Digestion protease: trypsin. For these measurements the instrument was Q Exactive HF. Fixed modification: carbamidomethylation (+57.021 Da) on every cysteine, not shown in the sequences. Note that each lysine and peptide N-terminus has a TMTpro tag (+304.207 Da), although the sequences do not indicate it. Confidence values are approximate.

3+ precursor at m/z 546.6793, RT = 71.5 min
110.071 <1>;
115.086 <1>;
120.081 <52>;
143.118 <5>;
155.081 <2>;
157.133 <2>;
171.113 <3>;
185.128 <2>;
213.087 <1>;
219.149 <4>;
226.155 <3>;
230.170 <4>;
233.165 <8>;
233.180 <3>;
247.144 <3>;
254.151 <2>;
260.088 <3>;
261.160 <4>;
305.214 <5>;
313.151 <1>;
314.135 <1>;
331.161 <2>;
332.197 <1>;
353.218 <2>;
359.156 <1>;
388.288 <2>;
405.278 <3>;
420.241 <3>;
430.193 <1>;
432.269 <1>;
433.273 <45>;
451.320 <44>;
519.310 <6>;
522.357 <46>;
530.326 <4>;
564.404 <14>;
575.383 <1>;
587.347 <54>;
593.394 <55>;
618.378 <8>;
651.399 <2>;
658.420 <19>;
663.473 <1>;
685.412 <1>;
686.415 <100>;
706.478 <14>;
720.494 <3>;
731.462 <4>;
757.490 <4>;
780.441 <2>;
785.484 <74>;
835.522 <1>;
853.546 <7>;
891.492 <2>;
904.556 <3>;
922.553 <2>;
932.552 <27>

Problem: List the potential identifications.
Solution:
  QPGVVFIAAK - firm, 99%

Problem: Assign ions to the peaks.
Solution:
451.320: y1
522.357: y2
593.394: y3
706.478: y4
853.546: y5
433.273: b1
530.326: b2
587.347: b3
686.415: b4
785.484: b5
932.552: b6
575.383: y3-18
405.278: a1
658.420: a4
757.490: a5
904.556: a6
155.081: internal PG
157.133: internal IA-28
185.128: internal IA
219.149: internal VF-28
233.165: internal FI-28
247.144: internal VF
254.151: internal PGV
261.160: internal FI
332.197: internal FIA
353.218: internal PGVV
120.081: imm. F
305.214: intact tag

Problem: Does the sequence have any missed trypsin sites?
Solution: No missed cleavages.

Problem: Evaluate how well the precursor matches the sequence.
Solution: Taking 546.6793 as the calculated m/z, the error equals -0.1 ppm.

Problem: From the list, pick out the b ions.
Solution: b1, b2, b3, b4, b5 and b6.